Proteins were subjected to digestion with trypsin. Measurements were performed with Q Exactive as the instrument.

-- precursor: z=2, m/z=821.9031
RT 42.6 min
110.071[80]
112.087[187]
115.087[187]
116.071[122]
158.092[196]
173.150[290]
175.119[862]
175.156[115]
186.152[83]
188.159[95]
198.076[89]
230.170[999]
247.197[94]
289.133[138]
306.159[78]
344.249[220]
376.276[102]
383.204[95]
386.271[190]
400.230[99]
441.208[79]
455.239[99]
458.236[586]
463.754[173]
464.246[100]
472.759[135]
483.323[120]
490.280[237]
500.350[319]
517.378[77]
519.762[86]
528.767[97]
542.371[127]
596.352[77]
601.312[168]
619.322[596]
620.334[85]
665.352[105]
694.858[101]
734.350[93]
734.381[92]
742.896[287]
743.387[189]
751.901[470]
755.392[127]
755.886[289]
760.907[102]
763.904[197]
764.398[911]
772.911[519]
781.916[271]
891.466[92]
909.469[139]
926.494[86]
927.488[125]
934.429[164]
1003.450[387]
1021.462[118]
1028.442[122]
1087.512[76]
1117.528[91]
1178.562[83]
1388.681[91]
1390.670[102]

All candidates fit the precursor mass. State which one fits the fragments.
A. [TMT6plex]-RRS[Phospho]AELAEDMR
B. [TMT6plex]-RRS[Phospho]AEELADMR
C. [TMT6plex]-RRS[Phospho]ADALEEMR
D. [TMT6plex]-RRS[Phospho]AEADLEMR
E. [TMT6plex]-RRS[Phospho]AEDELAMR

Answer: E
b and y ions that find a matching peak: 6 for A, 6 for B, 5 for C, 6 for D and 8 for E.

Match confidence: 99%
Fragment assignments:
112.087: imm R-17
158.092: y1-17
175.119: y1
230.170: tag ion
289.133: y2-17
306.159: y2
386.271: b1
463.754: b6-98^2+
490.280: y4
542.371: b2
601.312: y5-18
619.322: y5
620.334: b9-98^2+
734.350: y6
772.911: precursor-98^2+
926.494: b6-98
934.429: y8
1003.450: y9-98